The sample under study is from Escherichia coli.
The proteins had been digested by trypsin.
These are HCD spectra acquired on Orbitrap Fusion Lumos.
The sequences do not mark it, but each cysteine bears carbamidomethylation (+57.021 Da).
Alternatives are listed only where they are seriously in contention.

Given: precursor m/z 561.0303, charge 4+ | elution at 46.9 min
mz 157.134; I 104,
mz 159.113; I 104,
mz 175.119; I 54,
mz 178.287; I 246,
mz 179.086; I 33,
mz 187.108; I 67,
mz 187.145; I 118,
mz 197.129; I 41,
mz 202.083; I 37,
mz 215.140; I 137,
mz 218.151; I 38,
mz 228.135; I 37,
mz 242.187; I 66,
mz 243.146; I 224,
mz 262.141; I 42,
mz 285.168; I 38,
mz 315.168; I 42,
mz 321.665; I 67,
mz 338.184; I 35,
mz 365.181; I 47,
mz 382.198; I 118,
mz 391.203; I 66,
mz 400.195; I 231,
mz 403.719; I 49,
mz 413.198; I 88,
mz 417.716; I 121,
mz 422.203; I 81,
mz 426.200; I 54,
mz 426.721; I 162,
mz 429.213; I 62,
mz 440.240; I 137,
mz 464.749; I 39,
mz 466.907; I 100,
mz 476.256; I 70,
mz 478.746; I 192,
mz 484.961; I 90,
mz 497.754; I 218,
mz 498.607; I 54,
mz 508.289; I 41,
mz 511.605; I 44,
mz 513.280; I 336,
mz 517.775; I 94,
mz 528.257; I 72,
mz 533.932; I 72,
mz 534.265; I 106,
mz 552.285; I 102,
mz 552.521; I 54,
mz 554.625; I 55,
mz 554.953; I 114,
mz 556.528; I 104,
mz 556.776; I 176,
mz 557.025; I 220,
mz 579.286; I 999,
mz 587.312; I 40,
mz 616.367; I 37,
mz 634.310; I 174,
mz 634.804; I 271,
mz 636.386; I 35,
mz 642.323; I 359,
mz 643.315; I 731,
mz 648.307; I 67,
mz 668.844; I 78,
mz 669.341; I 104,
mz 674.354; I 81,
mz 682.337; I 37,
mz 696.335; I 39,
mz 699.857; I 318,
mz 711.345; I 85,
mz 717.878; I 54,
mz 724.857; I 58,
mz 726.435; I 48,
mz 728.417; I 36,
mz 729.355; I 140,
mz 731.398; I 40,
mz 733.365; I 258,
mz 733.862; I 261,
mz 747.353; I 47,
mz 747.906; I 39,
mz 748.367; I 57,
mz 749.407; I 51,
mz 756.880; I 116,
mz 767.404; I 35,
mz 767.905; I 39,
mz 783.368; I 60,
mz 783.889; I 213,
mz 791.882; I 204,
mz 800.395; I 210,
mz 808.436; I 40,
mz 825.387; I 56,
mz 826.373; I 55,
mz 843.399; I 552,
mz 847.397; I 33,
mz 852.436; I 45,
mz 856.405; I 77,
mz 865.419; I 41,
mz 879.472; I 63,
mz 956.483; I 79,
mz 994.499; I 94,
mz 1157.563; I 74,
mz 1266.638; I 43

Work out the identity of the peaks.
579.286: y10++
643.315: y11++
843.399: b7
642.323: b5
513.280: b4
699.857: y12++
634.804: y11-NH3++
400.195: b3
557.025: parent-NH3++++ M+1
497.754: y9++
800.395: y14++
791.882: y14-NH3++
478.746: b8++
556.776: parent-NH3++++
634.310: y11-H2O++
729.355: b6
440.240: y8++
756.880: y13++
534.265: b9-NH3++
556.528: parent-H2O++++
466.907: y12+++
994.499: y9
413.198: b7-H2O++
711.345: b6-H2O
422.203: b7++
956.483: b8
856.405: y15-NH3++
1157.563: y10
533.932: y14+++
321.665: b5++
879.472: y8
429.213: y11+++
748.367: y13-NH3++
825.387: b7-H2O
826.373: b7-NH3
175.119: y1
365.181: b6++
315.168: int. SNL
508.289: y4
808.436: y7
285.168: b2
228.135: int. NL
202.083: int. SN
338.184: y2
636.386: y5

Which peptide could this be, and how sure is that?
1. RQDIESNLQYDAGDKGIYR	0.99

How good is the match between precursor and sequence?
Calculated m/z: 561.0278; error: +4.4 ppm.

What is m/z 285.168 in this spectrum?
The signal at m/z 285.168 is annotated b2: the first 2 residues (RQ), charge 1+.